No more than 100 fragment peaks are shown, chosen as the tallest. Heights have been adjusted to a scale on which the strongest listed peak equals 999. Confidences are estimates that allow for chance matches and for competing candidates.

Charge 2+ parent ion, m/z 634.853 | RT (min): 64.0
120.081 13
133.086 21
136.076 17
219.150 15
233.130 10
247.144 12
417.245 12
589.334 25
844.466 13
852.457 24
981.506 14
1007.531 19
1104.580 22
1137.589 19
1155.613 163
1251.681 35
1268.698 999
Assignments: y3 (417.245), b7 (852.457), b8 (981.506), b9 (1137.589), prec (1268.698)
Sequences that fit:
- RELPNIEERI: strong, 90%
Mods: none; Theoretical neutral mass: 1267.6884 Da; Explained intensity: 75%; Bonds covered: 3 of 9; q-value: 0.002

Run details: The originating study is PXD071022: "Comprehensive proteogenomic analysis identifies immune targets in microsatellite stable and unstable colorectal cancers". Species sampled: Homo sapiens. Sample details: material: primary tumor tissue (colon); clinical group: colorectal adenocarcinoma; extract: HLA class I peptides (W6/32 immunoprecipitation). Take into account that no protease digestion was applied to these peptides. MS instrument: Orbitrap Ascend.